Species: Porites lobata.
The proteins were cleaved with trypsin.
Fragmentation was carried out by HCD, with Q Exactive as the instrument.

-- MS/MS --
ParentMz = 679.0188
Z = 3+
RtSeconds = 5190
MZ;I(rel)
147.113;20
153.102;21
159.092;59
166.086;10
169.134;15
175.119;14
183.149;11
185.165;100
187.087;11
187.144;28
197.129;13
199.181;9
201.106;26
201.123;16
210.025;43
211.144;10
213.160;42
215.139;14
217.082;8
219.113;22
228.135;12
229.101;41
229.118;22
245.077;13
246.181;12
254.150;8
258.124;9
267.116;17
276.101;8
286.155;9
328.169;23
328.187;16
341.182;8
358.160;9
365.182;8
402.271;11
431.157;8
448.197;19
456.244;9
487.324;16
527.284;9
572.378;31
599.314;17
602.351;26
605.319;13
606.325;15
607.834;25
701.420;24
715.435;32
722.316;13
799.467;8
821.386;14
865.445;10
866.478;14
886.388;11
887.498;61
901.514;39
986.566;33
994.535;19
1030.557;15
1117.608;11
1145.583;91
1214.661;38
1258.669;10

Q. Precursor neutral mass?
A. The m/z less the proton mass (1.00728), all multiplied by 3, is 2034.035 Da.

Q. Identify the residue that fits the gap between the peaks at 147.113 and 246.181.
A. The interval measures 99.068 and matches valine (V), residue mass 99.068.

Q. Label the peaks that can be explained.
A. y1 = 147.11 | y2 = 246.18 | y4 = 402.27 | y6 = 572.38 | y7 = 701.42 | y8 = 887.50 | y9 = 986.57 | y10 = 1117.61 | y11 = 1214.66 | y11 2+ = 607.83 | b7 = 722.32 | b8 = 821.39 | y11-NH3 2+ = 599.31 | a2 = 267.12 | internal GLG = 228.14 | internal GPV = 254.15 | internal VPM = 328.17 | internal SGPV = 341.18 | Imm-W = 159.09

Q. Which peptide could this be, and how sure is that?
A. YMSSGPVVPMVWEGLGVVK, 0.99
Apparently also in the isolation window: VLDEWLDNLIK, 2+, precursor 679.37. Ions: b2 = 213.16 | b3 = 328.19 | y4 = 487.32 | y5 = 602.35 | y6 = 715.44 | y7 = 901.51 | y8 = 1030.56 | y9 = 1145.58 | y10 = 1258.67